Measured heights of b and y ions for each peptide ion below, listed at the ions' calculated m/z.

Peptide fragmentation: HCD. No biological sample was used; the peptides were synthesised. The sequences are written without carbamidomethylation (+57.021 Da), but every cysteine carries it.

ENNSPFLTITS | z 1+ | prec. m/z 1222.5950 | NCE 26
207.098 2 y2
244.093 4 b2
358.136 3 b3
421.229 2 y4
445.168 18 b4
534.313 5 y5
542.221 4 b5
689.289 24 b6
778.435 100 y7
802.373 54 b7
865.467 16 y8
903.421 50 b8
979.509 5 y9
1016.505 48 b9
1117.552 24 b10

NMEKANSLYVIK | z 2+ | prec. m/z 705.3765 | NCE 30
147.113 55 y1
246.091 55 b2
260.197 68 y2
359.265 23 y3
375.133 44 b3
444.716 8 b8^2
503.228 3 b4
518.313 24 y9^2
522.329 19 y4
526.247 17 b9^2
575.782 4 b10^2
582.835 23 y10^2
635.413 4 y5
648.355 30 y11^2
722.445 15 y6
775.340 6 b7
836.488 40 y7
888.424 35 b8
907.525 100 y8
1035.620 58 y9
1051.488 30 b9
1150.556 31 b10
1164.662 49 y10
1263.640 8 b11

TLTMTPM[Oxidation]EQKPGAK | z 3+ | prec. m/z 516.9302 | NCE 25
147.113 1 y1
215.139 21 b2
316.187 3 b3
372.224 4 y4
501.258 28 y9^2
551.782 22 y10^2
617.302 14 y11^2
667.826 100 y12^2
724.368 2 y13^2
1001.508 6 y9
1102.556 1 y10

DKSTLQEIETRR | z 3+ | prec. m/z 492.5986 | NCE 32
175.119 5 y1
216.638 3 y3^2
244.129 5 b2
331.161 2 b3
337.701 4 y5^2
402.222 1 y6^2
432.268 2 y3
466.251 5 y7^2
522.793 8 y8^2
573.317 22 y9^2
616.833 100 y10^2
803.437 1 y6

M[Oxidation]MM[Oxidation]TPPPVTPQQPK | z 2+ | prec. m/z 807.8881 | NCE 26
244.166 8 y2
279.083 16 b2
426.119 9 b3
496.282 2 y9^2
527.166 36 b4
544.809 24 y10^2
597.336 16 y5
624.219 2 b5
698.383 9 y6
894.504 5 y8
917.393 2 b8
991.557 20 y9
1018.441 5 b9
1088.610 100 y10
1189.658 11 y11
1336.693 7 y12
1371.611 3 b12

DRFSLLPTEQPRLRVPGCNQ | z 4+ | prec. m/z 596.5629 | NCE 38
147.076 39 y1
261.119 2 y2
272.135 6 b2
419.204 2 b3
506.236 29 b4
551.283 5 y14^3
570.653 3 b14^3
575.224 7 y5
598.819 6 y10^2
619.320 100 b5
655.034 3 b17^3
662.849 9 y11^2
708.377 9 b18^3
727.370 7 y12^2
732.404 30 b6
746.392 14 b19^3
777.894 23 y13^2
826.420 99 y14^2

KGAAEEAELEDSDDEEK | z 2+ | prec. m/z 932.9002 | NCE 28
147.113 44 y1
186.124 10 b2
257.161 19 b3
276.155 64 y2
328.198 31 b4
405.198 49 y3
457.241 44 b5
520.225 60 y4
586.283 50 b6
635.252 12 y5
657.320 38 b7
722.284 100 y6
730.805 6 b14^2
786.363 64 b8
837.311 62 y7
859.847 6 b16^2
868.853 10 y16^2
899.447 67 b9
966.353 76 y8
1028.490 59 b10
1079.438 80 y9
1143.516 75 b11
1208.480 38 y10
1230.548 10 b12
1279.517 43 y11
1345.575 42 b13
1408.560 42 y12
1460.602 30 b14
1537.602 10 y13
1589.645 28 b15
1718.688 20 b16
1736.698 16 y16

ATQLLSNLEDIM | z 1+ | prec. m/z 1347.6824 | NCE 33
150.058 1 y1
173.092 4 b2
263.142 3 y2
301.151 88 b3
414.235 100 b4
507.212 2 y4
527.319 33 b5
614.351 10 b6
728.394 8 b7
841.478 20 b8
1085.547 2 b10

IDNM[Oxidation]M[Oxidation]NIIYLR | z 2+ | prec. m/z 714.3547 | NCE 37
175.119 57 y1
229.118 17 b2
288.203 33 y2
343.161 17 b3
451.266 100 y3
469.760 2 y7^2
490.197 5 b4
543.278 2 y8^2
564.350 95 y4
637.232 2 b5
677.434 39 y5
751.275 3 b6
791.477 56 y6
938.513 12 y7

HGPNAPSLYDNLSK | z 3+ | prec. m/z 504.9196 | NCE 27
147.113 10 y1
195.088 6 b2
203.595 1 b4^2
234.145 18 y2
239.114 3 b5^2
287.640 5 b6^2
331.156 5 b7^2
347.229 2 y3
370.185 14 y6^2
406.183 28 b4
426.727 4 y7^2
461.272 13 y4
477.220 100 b5
518.769 39 y9^2
554.288 1 y10^2
576.299 35 y5
611.309 1 y11^2
661.305 40 b7
739.362 95 y6
774.389 16 b8
852.446 23 y7
939.478 36 y8
1036.531 8 y9

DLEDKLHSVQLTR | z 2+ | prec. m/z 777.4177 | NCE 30
175.119 15 y1
229.118 24 b2
276.167 11 y2
358.161 11 b3
389.251 6 y3
420.738 7 y7^2
473.188 6 b4
477.280 5 y8^2
517.309 12 y4
541.327 49 y9^2
583.296 5 b10^2
598.841 30 y10^2
601.283 5 b5
616.378 14 y5
663.362 24 y11^2
703.410 60 y6
714.367 32 b6
719.904 36 y12^2
840.469 100 y7
851.426 19 b7
938.458 7 b8
953.553 55 y8
1081.648 12 y9
1196.675 11 y10

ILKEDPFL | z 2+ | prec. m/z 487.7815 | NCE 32
132.102 70 y1
227.175 24 b2
279.170 28 y2
300.174 13 b5^2
348.700 18 b6^2
376.223 44 y3
484.313 12 b4
491.250 14 y4
599.340 60 b5
696.393 53 b6
748.388 100 y6
843.461 36 b7
861.472 61 y7